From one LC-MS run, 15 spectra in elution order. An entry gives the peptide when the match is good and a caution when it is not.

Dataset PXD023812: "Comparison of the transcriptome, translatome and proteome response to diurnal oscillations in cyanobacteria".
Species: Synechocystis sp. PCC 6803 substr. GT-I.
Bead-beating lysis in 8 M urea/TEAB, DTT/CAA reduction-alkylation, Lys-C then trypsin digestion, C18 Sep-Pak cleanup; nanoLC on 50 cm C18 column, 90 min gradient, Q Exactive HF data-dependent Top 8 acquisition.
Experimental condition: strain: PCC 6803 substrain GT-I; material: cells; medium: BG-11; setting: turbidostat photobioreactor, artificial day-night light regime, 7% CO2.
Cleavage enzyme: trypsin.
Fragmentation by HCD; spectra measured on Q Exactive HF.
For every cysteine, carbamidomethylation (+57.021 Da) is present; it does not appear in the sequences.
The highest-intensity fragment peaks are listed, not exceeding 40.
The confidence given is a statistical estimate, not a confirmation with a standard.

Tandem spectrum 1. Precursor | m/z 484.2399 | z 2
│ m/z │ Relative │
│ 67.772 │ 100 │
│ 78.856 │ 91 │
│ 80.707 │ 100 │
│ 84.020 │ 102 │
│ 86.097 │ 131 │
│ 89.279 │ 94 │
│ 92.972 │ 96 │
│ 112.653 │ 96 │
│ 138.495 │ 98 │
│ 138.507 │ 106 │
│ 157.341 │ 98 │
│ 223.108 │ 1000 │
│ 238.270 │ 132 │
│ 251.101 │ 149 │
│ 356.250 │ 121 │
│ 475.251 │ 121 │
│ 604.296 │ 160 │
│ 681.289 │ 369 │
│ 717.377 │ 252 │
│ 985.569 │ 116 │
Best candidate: SYLEAQEK
Confidence in the match: good
Peak identities: 475.251 -> y4+, 604.296 -> y5+, 717.377 -> y6+, 251.101 -> b2+, 223.108 -> a2+, 86.097 -> immonium L/I

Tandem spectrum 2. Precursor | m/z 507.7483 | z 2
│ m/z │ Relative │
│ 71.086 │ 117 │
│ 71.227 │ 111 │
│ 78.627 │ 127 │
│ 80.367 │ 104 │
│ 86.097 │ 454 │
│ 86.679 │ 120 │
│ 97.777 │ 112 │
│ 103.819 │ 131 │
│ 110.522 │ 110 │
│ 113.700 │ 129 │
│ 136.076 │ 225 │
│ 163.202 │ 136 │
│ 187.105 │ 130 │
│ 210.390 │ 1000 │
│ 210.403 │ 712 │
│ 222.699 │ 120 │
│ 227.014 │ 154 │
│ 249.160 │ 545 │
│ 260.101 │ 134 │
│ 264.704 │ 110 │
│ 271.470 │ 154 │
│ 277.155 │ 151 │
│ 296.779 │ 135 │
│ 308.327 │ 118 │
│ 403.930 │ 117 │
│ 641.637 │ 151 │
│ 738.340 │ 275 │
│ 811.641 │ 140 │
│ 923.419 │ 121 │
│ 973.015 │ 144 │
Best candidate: LYEEAAYR
Confidence in the match: tentative
Peak identities: 738.340 -> y6+, 277.155 -> b2+, 249.160 -> a2+, 86.097 -> immonium L/I, 136.076 -> immonium Y

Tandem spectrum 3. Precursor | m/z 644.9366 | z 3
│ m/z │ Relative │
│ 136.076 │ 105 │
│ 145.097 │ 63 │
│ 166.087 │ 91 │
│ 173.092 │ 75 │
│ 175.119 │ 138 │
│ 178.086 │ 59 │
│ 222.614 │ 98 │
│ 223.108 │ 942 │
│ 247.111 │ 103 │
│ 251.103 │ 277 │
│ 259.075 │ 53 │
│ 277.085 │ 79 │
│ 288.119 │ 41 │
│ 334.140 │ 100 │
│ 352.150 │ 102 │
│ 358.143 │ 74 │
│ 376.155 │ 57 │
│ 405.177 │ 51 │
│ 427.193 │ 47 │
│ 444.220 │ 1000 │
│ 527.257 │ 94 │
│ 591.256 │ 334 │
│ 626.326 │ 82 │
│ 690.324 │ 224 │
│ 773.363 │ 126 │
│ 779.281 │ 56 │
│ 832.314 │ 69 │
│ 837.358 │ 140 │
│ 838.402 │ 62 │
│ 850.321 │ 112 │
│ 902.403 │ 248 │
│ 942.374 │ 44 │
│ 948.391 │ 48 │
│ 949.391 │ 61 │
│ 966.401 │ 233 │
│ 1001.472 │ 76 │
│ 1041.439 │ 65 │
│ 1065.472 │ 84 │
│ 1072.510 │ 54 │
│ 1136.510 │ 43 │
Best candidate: SYTADDGSAVEM(ox)VM(ox)PGDR
Confidence in the match: firm
Peak identities: 175.119 -> y1+, 444.220 -> y4+, 222.614 -> y4++, 591.256 -> y5+, 690.324 -> y6+, 837.358 -> y7+, 966.401 -> y8+, 1065.472 -> y9+, 1136.510 -> y10+, 251.103 -> b2+, 352.150 -> b3+, 427.193 -> y4-NH3+, 527.257 -> y5-CH4SO+, 626.326 -> y6-CH4SO+, 773.363 -> y7-CH4SO+, 902.403 -> y8-CH4SO+, 948.391 -> y8-H2O+, 1001.472 -> y9-CH4SO+, 1072.510 -> y10-CH4SO+, 334.140 -> b3-H2O+, 405.177 -> b4-H2O+, 779.281 -> b8-H2O+, 850.321 -> b9-H2O+, 949.391 -> b10-H2O+, 223.108 -> a2+, 145.097 -> int(TA-CO), 173.092 -> int(TA), 247.111 -> int(M(ox)V), 259.075 -> int(EM(ox)-H2O), 277.085 -> int(EM(ox)), 288.119 -> int(TAD), 358.143 -> int(VEM(ox)-H2O), 376.155 -> int(VEM(ox)), 136.076 -> immonium Y

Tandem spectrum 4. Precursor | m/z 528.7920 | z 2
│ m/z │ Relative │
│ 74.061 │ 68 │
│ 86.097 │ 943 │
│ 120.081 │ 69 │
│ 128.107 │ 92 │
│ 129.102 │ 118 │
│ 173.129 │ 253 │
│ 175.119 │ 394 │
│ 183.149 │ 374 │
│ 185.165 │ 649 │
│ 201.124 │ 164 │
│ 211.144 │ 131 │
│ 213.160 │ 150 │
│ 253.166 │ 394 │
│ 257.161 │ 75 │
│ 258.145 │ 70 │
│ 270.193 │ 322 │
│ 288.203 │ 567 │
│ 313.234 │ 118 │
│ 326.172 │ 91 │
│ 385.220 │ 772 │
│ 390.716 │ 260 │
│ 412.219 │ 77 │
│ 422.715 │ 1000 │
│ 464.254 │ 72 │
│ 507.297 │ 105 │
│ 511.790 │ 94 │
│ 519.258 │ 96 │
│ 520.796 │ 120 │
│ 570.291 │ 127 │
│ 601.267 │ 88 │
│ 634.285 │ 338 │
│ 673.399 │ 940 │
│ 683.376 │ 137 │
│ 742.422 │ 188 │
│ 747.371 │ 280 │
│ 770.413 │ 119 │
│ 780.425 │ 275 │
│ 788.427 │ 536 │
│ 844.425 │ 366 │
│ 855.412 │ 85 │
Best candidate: VIPLDQM(ox)PK
Confidence in the match: firm
Peak identities: 519.258 -> y4+, 634.285 -> y5+, 747.371 -> y6+, 844.425 -> y7+, 422.715 -> y7++, 213.160 -> b2+, 129.102 -> y1-H2O+, 570.291 -> y5-CH4SO+, 683.376 -> y6-CH4SO+, 780.425 -> y7-CH4SO+, 390.716 -> y7-CH4SO++, 185.165 -> a2+, 326.172 -> int(PLD), 601.267 -> int(PLDQM(ox)), 86.097 -> immonium L/I

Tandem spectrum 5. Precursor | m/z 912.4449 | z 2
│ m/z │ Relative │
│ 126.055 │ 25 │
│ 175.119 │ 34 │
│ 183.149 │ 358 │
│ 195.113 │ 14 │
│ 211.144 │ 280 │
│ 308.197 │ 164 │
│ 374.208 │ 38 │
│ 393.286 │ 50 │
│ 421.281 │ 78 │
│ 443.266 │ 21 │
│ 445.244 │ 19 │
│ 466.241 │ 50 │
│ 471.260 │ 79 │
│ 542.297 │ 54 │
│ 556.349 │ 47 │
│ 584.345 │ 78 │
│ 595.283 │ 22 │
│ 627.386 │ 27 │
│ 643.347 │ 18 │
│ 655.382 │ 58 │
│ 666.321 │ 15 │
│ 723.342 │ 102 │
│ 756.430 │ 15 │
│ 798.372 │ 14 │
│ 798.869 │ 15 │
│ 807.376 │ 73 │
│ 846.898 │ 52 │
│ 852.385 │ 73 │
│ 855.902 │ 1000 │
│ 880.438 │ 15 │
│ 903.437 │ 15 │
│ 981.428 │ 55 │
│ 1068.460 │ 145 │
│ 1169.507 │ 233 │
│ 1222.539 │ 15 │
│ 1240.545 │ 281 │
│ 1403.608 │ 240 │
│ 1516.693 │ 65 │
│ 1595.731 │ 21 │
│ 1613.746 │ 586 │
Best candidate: LPPLYATSEEGAEYQR
Confidence in the match: firm
Peak identities: 175.119 -> y1+, 466.241 -> y3+, 595.283 -> y4+, 666.321 -> y5+, 723.342 -> y6+, 852.385 -> y7+, 981.428 -> y8+, 1068.460 -> y9+, 1169.507 -> y10+, 1240.545 -> y11+, 1403.608 -> y12+, 1516.693 -> y13+, 1613.746 -> y14+, 807.376 -> y14++, 855.902 -> y15++, 211.144 -> b2+, 308.197 -> b3+, 421.281 -> b4+, 584.345 -> b5+, 655.382 -> b6+, 756.430 -> b7+, 1222.539 -> y11-H2O+, 1595.731 -> y14-H2O+, 798.372 -> y14-H2O++, 798.869 -> y14-NH3++, 846.898 -> y15-H2O++, 183.149 -> a2+, 393.286 -> a4+, 556.349 -> a5+, 627.386 -> a6+, 903.437 -> precursor-H2O++, 195.113 -> int(PP), 374.208 -> int(PLY), 445.244 -> int(PLYA), 471.260 -> int(PPLY), 542.297 -> int(PPLYA), 643.347 -> int(PPLYAT)

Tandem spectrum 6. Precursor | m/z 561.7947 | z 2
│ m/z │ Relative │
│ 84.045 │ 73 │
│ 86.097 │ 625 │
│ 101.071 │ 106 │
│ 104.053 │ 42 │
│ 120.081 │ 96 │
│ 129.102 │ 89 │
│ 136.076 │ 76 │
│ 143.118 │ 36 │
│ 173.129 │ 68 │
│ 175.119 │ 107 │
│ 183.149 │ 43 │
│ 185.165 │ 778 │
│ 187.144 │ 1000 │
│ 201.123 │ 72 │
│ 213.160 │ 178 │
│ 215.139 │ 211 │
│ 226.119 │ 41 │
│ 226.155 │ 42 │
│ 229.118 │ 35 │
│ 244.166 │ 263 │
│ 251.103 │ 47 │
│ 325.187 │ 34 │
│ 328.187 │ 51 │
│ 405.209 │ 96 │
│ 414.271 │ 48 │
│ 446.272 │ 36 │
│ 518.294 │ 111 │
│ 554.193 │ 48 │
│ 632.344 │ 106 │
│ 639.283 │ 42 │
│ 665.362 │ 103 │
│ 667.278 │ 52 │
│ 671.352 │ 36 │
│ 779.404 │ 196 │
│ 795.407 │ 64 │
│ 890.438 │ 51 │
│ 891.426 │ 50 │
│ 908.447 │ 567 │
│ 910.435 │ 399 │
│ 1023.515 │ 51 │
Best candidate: TIENFLTER
Confidence in the match: firm
Peak identities: 175.119 -> y1+, 405.209 -> y3+, 518.294 -> y4+, 665.362 -> y5+, 779.404 -> y6+, 908.447 -> y7+, 215.139 -> b2+, 890.438 -> y7-H2O+, 891.426 -> y7-NH3+, 187.144 -> a2+, 84.045 -> immonium E-H2O, 86.097 -> immonium L/I, 120.081 -> immonium F

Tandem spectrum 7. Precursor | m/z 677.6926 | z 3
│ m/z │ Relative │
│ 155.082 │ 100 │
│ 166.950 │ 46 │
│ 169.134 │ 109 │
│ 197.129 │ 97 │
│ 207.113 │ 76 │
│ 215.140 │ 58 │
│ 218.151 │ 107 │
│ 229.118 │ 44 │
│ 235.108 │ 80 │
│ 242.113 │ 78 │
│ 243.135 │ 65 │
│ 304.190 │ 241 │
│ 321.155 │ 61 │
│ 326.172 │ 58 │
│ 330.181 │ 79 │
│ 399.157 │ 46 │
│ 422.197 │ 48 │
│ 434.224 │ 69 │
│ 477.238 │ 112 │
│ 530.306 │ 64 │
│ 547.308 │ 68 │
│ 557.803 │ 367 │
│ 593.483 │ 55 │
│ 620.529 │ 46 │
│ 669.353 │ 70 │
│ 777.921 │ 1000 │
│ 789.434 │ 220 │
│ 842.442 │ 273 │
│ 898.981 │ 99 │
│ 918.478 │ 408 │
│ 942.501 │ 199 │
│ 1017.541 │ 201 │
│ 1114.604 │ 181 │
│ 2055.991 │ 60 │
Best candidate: FSLEPLDRGQGTTVGNALR
Confidence in the match: good
Peak identities: 530.306 -> y5+, 777.921 -> y15++, 842.442 -> y16++, 898.981 -> y17++, 942.501 -> y18++, 235.108 -> b2+, 477.238 -> b4+, 330.181 -> b3-H2O+, 669.353 -> b6-H2O+, 207.113 -> a2+, 215.140 -> int(LE-CO), 229.118 -> int(LD), 243.135 -> int(LE), 326.172 -> int(PLD)

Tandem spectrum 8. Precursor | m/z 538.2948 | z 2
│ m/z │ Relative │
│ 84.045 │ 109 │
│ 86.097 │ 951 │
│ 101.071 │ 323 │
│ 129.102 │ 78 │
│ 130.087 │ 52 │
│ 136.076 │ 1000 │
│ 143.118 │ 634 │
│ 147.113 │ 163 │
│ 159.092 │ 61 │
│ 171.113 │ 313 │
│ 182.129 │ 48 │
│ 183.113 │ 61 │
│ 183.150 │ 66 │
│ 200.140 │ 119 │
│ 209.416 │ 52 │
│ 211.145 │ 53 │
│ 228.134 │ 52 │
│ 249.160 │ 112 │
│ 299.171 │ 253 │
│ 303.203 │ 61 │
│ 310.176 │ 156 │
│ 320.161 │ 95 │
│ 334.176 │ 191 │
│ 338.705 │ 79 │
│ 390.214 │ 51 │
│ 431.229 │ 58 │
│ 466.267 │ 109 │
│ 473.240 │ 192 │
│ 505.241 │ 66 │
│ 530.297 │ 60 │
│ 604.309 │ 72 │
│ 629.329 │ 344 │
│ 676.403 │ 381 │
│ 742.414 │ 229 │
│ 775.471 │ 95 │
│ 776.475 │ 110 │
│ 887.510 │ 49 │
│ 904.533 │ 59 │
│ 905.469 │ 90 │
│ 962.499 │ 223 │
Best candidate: LGYLGVYYK
Confidence in the match: firm
Peak identities: 147.113 -> y1+, 310.176 -> y2+, 473.240 -> y3+, 629.329 -> y5+, 742.414 -> y6+, 905.469 -> y7+, 962.499 -> y8+, 171.113 -> b2+, 334.176 -> b3+, 129.102 -> y1-H2O+, 130.087 -> y1-NH3+, 143.118 -> a2+, 320.161 -> int(GVY), 86.097 -> immonium L/I, 136.076 -> immonium Y
Probable co-eluting peptide: GIQVPIYGVK (2+, m/z 537.32): 299.171 -> b3+, 303.203 -> y3+, 466.267 -> y4+, 676.403 -> y6+, 775.471 -> y7+

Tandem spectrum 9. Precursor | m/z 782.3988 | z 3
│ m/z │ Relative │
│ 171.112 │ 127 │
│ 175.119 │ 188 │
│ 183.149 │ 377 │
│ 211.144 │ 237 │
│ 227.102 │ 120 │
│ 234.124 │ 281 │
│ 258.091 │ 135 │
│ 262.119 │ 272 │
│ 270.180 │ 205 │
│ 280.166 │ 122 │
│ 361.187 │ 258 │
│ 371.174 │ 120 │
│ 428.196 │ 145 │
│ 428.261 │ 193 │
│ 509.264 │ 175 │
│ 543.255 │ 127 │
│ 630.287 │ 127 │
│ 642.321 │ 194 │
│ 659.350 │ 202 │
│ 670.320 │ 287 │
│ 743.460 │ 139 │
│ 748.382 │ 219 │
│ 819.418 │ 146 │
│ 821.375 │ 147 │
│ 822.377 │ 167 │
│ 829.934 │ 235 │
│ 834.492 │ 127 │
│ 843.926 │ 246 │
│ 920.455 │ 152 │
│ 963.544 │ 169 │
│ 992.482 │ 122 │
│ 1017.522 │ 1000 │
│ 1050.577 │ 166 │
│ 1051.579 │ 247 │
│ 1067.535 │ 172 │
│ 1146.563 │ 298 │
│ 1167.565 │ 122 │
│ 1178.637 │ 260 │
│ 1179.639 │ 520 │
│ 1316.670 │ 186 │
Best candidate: NFVAAGVPCLGIEPTASTAAAAEK
Confidence in the match: good
Peak identities: 748.382 -> y8+, 819.418 -> y9+, 1017.522 -> y11+, 509.264 -> y11++, 1146.563 -> y12+, 1316.670 -> y14+, 843.926 -> y17++, 262.119 -> b2+, 361.187 -> b3+, 659.350 -> b7+, 543.255 -> b6-NH3+, 642.321 -> b7-NH3+, 234.124 -> a2+, 171.112 -> int(VA), 227.102 -> int(EP), 258.091 -> int(PC), 371.174 -> int(PCL), 428.196 -> int(PCLG), 670.320 -> int(PCLGIE)

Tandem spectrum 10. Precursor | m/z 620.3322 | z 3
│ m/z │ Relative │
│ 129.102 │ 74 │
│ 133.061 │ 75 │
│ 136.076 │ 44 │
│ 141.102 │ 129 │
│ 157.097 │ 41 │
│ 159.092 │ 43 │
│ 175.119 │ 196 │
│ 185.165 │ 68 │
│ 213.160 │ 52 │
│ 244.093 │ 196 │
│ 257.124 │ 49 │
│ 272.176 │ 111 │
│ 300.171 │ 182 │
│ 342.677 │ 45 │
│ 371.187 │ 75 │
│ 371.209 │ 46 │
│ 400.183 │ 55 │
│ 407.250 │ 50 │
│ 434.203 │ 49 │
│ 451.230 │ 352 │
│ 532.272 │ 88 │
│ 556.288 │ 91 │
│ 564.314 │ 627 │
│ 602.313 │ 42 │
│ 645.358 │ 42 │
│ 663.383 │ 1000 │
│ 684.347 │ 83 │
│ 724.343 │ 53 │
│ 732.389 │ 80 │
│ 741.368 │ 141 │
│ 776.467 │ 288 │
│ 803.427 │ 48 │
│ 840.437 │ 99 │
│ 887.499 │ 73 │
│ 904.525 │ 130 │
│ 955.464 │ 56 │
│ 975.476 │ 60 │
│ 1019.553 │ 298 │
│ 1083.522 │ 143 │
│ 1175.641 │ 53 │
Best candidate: IWAGQQGVDQIVLFER
Confidence in the match: firm
Peak identities: 175.119 -> y1+, 451.230 -> y3+, 564.314 -> y4+, 663.383 -> y5+, 776.467 -> y6+, 904.525 -> y7+, 1019.553 -> y8+, 1175.641 -> y10+, 300.171 -> b2+, 371.209 -> b3+, 556.288 -> b5+, 684.347 -> b6+, 741.368 -> b7+, 840.437 -> b8+, 955.464 -> b9+, 1083.522 -> b10+, 434.203 -> y3-NH3+, 887.499 -> y7-NH3+, 724.343 -> b7-NH3+, 272.176 -> a2+, 129.102 -> int(GV-CO), 157.097 -> int(GV), 185.165 -> int(IV-CO), 213.160 -> int(IV), 244.093 -> int(DQ), 257.124 -> int(QQ), 400.183 -> int(QGVD), 159.092 -> immonium W

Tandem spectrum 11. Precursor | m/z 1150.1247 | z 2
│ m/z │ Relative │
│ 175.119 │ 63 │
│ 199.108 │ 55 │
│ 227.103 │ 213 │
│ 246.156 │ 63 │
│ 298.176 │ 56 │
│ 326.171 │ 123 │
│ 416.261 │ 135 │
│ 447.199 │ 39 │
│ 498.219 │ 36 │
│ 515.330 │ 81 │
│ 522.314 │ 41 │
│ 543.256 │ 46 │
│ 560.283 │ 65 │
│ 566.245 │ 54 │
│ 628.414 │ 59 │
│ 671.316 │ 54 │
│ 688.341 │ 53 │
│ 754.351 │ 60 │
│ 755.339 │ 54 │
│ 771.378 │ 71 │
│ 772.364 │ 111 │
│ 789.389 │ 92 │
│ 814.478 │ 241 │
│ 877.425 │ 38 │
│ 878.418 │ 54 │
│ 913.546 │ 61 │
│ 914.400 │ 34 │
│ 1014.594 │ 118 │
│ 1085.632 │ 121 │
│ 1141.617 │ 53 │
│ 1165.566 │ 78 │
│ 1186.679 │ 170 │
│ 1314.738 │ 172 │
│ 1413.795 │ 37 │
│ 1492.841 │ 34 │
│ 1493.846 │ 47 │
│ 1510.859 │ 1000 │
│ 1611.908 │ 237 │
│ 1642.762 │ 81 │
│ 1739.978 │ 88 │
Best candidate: LFGNQQTPVQTATVGEIVGLAR
Confidence in the match: firm
Peak identities: 175.119 -> y1+, 246.156 -> y2+, 416.261 -> y4+, 515.330 -> y5+, 628.414 -> y6+, 814.478 -> y8+, 913.546 -> y9+, 1014.594 -> y10+, 1085.632 -> y11+, 1186.679 -> y12+, 1314.738 -> y13+, 1413.795 -> y14+, 1510.859 -> y15+, 1611.908 -> y16+, 1739.978 -> y17+, 560.283 -> b5+, 688.341 -> b6+, 789.389 -> b7+, 1492.841 -> y15-H2O+, 1493.846 -> y15-NH3+, 543.256 -> b5-NH3+, 671.316 -> b6-NH3+, 771.378 -> b7-H2O+, 772.364 -> b7-NH3+, 1141.617 -> precursor-NH3++, 199.108 -> int(TP), 298.176 -> int(TPV), 447.199 -> int(FGNQ)

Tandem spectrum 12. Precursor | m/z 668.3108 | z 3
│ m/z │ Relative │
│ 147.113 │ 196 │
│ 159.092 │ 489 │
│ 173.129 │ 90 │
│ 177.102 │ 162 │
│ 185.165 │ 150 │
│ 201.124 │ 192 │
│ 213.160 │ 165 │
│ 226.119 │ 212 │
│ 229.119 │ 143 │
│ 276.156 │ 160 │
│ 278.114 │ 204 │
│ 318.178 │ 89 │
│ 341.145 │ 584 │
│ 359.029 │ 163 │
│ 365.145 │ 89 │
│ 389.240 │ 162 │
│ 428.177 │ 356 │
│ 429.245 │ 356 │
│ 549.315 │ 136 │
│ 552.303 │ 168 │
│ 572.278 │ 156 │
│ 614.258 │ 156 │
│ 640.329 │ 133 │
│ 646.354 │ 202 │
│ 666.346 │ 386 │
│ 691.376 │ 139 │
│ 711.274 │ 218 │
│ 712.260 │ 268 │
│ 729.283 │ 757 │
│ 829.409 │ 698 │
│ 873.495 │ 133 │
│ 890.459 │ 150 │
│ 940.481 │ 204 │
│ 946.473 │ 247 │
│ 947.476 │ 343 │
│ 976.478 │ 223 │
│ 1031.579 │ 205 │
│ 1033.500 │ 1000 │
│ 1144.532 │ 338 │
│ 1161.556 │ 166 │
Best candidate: WDSPQDLQGFYNYIEK
Confidence in the match: firm
Peak identities: 147.113 -> y1+, 276.156 -> y2+, 389.240 -> y3+, 552.303 -> y4+, 666.346 -> y5+, 829.409 -> y6+, 976.478 -> y7+, 1033.500 -> y8+, 1161.556 -> y9+, 614.258 -> b5+, 729.283 -> b6+, 1144.532 -> y9-NH3+, 572.278 -> y9-H2O++, 711.274 -> b6-H2O+, 712.260 -> b6-NH3+, 201.124 -> int(DL-CO), 226.119 -> int(PQ), 229.119 -> int(DL), 278.114 -> int(YN), 341.145 -> int(PQD), 428.177 -> int(DSPQ), 159.092 -> immonium W

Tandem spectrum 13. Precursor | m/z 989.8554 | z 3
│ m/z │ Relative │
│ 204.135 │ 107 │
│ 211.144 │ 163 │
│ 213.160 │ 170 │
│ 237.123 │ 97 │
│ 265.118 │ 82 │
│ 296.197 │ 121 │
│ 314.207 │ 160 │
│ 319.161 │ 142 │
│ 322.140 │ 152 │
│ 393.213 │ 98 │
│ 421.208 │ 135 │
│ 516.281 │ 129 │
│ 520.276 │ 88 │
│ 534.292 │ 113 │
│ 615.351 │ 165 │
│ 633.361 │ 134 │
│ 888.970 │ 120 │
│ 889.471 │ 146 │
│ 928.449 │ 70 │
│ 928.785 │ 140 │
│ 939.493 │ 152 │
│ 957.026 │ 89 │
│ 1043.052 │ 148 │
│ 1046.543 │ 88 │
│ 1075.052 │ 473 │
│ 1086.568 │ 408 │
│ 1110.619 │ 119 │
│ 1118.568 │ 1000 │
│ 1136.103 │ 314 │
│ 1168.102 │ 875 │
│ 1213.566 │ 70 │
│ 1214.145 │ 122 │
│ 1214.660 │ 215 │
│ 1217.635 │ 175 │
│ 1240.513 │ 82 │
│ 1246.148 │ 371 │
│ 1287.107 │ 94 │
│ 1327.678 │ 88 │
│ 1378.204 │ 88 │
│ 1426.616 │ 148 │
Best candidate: LVTYGVVSGDVTPIEEIGLVGVREM(ox)YR
Confidence in the match: good
Peak identities: 888.970 -> y15++, 939.493 -> y16++, 1046.543 -> y18++, 1075.052 -> y19++, 1118.568 -> y20++, 1168.102 -> y21++, 1217.635 -> y22++, 1246.148 -> y23++, 1327.678 -> y24++, 1378.204 -> y25++, 213.160 -> b2+, 314.207 -> b3+, 534.292 -> b5+, 633.361 -> b6+, 1043.052 -> y19-CH4SO++, 1086.568 -> y20-CH4SO++, 1136.103 -> y21-CH4SO++, 1214.145 -> y23-CH4SO++, 296.197 -> b3-H2O+, 516.281 -> b5-H2O+, 615.351 -> b6-H2O+, 211.144 -> int(PI), 237.123 -> int(TY-CO), 265.118 -> int(TY), 322.140 -> int(TYG), 421.208 -> int(VTYG), 889.471 -> y15++ 13C

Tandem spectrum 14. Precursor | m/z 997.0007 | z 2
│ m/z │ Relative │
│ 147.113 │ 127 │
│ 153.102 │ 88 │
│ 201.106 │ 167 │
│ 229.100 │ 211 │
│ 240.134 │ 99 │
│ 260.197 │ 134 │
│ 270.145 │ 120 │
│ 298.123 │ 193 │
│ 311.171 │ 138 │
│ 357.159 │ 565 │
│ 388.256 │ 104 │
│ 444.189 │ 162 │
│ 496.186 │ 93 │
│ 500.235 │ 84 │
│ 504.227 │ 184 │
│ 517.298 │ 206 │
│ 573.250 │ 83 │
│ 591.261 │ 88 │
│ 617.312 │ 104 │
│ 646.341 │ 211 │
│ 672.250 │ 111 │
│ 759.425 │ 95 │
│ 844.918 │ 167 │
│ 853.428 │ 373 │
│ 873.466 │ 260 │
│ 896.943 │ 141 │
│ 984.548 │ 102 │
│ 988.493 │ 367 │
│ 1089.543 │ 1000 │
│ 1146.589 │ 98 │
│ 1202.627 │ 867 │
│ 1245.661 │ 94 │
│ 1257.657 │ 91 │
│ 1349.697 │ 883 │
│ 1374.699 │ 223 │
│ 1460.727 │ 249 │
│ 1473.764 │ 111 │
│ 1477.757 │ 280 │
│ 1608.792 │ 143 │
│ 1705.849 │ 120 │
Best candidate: LSSPMQFLTDNLEEQIK
Confidence in the match: firm
Peak identities: 147.113 -> y1+, 260.197 -> y2+, 388.256 -> y3+, 517.298 -> y4+, 646.341 -> y5+, 759.425 -> y6+, 873.466 -> y7+, 988.493 -> y8+, 1089.543 -> y9+, 1202.627 -> y10+, 1349.697 -> y11+, 1477.757 -> y12+, 1608.792 -> y13+, 1705.849 -> y14+, 853.428 -> y14++, 896.943 -> y15++, 1460.727 -> y12-NH3+, 844.918 -> y14-NH3++, 270.145 -> b3-H2O+, 201.106 -> int(PM-CO), 229.100 -> int(PM), 357.159 -> int(PMQ), 444.189 -> int(SPMQ), 500.235 -> int(LEEQ), 504.227 -> int(PMQF), 617.312 -> int(PMQFL)

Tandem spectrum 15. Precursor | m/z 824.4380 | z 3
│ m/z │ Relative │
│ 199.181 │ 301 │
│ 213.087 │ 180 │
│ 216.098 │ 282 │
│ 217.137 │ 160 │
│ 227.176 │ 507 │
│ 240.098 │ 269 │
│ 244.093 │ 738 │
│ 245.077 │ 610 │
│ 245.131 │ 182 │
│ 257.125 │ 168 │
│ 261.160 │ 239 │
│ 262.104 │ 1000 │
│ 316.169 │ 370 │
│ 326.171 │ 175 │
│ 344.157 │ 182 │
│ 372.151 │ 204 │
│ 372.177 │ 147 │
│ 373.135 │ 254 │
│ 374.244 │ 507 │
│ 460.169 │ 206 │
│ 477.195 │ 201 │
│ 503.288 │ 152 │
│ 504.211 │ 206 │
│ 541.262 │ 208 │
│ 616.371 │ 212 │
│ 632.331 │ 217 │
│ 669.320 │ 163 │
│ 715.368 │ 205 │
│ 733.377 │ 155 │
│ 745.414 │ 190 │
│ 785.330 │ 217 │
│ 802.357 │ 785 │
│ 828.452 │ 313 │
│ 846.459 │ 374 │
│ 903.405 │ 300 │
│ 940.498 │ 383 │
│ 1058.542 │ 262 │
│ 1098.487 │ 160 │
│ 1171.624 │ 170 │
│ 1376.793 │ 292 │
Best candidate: MIAIYPGSFDPITLGHLDIIER
Confidence in the match: tentative
Peak identities: 1376.793 -> y12+, 940.498 -> y17++, 245.131 -> b2+, 316.169 -> b3+, 217.137 -> a2+